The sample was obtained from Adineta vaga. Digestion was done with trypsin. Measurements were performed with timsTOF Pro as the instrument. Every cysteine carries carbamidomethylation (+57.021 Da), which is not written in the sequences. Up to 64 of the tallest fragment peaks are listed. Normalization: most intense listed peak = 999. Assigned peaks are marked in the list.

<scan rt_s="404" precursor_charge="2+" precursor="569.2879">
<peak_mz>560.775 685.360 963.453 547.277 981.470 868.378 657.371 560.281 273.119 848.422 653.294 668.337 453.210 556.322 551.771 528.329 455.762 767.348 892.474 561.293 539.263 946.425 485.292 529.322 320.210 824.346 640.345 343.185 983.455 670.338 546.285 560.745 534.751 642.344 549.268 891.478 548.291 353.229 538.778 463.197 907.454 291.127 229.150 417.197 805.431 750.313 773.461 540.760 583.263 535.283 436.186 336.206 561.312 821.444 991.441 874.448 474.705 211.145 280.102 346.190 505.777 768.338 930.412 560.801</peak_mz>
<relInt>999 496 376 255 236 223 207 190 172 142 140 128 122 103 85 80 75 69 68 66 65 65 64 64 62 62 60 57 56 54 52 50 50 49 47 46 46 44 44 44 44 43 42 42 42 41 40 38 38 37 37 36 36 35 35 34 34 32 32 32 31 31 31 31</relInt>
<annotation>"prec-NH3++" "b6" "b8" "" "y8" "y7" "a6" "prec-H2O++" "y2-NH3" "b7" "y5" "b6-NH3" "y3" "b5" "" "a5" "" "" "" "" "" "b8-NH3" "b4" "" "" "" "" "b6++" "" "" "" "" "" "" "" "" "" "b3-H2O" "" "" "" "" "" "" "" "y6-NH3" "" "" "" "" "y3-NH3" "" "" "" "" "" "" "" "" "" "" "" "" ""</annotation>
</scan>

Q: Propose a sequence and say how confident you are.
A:
1. RLTNAEYDR - 99%

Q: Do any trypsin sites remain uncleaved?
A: Missed after R1; count 1.